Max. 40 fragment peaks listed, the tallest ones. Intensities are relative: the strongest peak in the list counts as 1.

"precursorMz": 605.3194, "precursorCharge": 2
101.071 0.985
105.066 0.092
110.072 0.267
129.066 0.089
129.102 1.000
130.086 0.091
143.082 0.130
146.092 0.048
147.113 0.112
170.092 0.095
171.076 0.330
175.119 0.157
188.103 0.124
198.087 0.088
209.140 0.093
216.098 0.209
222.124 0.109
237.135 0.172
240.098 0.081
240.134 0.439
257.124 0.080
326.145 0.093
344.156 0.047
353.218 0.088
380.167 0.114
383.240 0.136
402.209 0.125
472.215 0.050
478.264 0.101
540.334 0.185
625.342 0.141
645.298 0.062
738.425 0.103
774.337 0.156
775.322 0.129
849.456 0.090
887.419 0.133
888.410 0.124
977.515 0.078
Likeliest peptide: [Carbamidomethyl]-ASQQINQHVK (85%)
Calculated mass: 1208.6262 Da; Explained intensity: 62%; Protein's organism: Rattus norvegicus; Residues the ladder does not order: N6-Q7, H8-V9
Fragment matches: 101.071 is a_1+, 110.072 is imm. H, 129.066 is b_1+, 129.102 is y_1-H2O+, 130.086 is y_1-NH3+, 147.113 is y_1+, 188.103 is a_2+, 198.087 is b_2-H2O+, 209.140 is int. HV-CO, 216.098 is b_2+, 237.135 is int. HV, 257.124 is int. QQ, 326.145 is b_3-H2O+, 344.156 is b_3+, 380.167 is int. NQH, 383.240 is y_3+, 472.215 is b_4+, 625.342 is y_5+, 738.425 is y_6+, 849.456 is y_7-NH3+, 977.515 is y_8-NH3+

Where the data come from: This one is from Rattus norvegicus. Sample details: method: nanoLC-MS/MS, data-dependent acquisition, label-free. Digestion: trypsin.